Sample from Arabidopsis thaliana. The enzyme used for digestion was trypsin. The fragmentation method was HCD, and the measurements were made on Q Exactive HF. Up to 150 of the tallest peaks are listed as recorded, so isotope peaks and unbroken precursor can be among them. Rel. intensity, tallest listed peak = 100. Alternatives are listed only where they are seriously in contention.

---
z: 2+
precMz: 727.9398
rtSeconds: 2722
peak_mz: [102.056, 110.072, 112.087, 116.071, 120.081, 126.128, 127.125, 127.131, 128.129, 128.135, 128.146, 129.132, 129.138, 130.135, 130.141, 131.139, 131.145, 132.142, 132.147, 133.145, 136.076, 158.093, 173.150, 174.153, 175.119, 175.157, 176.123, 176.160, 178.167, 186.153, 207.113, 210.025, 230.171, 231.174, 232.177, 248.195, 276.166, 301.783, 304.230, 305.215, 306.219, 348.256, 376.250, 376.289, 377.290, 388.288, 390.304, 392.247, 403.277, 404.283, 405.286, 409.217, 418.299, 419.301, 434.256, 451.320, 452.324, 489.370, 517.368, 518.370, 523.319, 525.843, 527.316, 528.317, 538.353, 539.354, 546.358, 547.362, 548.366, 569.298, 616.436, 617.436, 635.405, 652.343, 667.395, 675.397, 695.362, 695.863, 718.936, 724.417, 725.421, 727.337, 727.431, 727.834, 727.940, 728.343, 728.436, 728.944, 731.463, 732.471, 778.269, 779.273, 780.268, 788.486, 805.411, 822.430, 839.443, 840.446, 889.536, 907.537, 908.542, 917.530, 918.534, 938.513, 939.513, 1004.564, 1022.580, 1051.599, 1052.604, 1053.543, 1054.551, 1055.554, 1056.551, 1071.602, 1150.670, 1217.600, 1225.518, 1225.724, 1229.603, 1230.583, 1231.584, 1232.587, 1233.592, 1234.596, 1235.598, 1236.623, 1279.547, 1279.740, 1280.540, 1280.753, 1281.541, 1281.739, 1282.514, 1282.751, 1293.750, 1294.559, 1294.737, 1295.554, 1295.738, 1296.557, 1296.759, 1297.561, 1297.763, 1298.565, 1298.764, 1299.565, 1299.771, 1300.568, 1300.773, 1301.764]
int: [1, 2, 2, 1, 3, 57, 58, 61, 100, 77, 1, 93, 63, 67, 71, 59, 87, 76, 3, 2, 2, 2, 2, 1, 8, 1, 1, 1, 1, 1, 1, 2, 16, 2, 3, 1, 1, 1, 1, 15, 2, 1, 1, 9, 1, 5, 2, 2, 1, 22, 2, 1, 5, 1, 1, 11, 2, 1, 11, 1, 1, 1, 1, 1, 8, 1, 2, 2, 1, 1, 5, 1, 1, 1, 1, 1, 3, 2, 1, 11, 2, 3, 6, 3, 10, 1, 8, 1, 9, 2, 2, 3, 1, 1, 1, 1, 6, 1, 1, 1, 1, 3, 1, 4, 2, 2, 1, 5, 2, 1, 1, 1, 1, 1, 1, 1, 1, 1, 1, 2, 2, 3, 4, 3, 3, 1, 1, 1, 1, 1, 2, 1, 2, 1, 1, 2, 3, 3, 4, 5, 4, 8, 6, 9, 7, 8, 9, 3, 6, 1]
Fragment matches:
y1 451.320
y2 538.353
y3 667.395
y4 724.417
y5 839.443
y6 938.513
y7 1051.599
b1 404.283
b2 517.368
b3 616.436
b4 731.463
b5 788.486
b6 917.530
b7 1004.564
a1 376.289
a2 489.370
a6 889.536
parent-H2O++ 718.936
parent++ 727.940
imm(E) 102.056
intact tag 305.215
tag reporter 126.128
tag reporter 127.125
tag reporter 127.131
tag reporter 128.129
tag reporter 128.135
tag reporter 129.132
tag reporter 129.138
tag reporter 130.135
tag reporter 130.141
tag reporter 131.139
tag reporter 131.145
tag reporter 132.142
tag reporter 132.147
tag reporter 133.145
intact tag isotope 306.219
a1 isotope 377.290
b1 isotope 405.286
y1 isotope 452.324
b2 isotope 518.370
y2 isotope 539.354
b3 isotope 617.436
y4 isotope 725.421
parent++ isotope 728.436
parent++ 2nd isotope 728.944
b4 isotope 732.471
y5 isotope 840.446
b6 isotope 918.534
y6 isotope 939.513
y7 isotope 1052.604
Suggested sequence: (+304.21)-VIVDGESK(+304.21)
Chance of being right: 0.99
Alternatives: none
Molecular formula: C52[13C]14H113N11[15N]4O20
Calculated monoisotopic mass: 1453.8637 Da
Precursor error: +0.9 ppm
Bonds covered: 7 of 7
Stretches of unproven order: none